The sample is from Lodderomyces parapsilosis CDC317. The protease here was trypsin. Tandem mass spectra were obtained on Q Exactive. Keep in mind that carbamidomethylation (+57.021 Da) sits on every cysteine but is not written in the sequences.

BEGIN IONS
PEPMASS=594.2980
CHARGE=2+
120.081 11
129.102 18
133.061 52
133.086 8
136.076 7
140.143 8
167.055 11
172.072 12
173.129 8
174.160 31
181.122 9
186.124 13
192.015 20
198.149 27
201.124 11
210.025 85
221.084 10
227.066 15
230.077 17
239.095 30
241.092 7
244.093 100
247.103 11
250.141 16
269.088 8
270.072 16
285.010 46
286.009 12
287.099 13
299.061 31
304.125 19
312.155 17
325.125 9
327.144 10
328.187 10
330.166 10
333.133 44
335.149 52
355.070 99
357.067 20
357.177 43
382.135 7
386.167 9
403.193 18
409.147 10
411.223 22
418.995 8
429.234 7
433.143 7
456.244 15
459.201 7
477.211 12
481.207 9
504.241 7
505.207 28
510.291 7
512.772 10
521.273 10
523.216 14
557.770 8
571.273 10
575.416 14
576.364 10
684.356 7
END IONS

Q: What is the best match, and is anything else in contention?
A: DQIVDLTVGNN - near certain, 99%

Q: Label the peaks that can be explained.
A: 133.06 [y1], 227.07 [b2-NH3], 230.08 [y2-NH3], 244.09 [b2], 247.10 [y2], 287.10 [y3-NH3], 304.13 [y3], 312.16 [int(DLT-H2O)], 328.19 [int(IVD)], 330.17 [int(DLT)], 357.18 [b3], 386.17 [y4-NH3], 403.19 [y4], 429.23 [int(VDLT)], 456.24 [b4], 504.24 [y5], 571.27 [b5], 684.36 [b6]

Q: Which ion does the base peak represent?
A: Identity of m/z 244.093: b2 - the first 2 residues (DQ), charge 1+.

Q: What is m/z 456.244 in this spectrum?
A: The peak at m/z 456.244 belongs to b4, i.e. the first 4 residues (DQIV), charge 1+.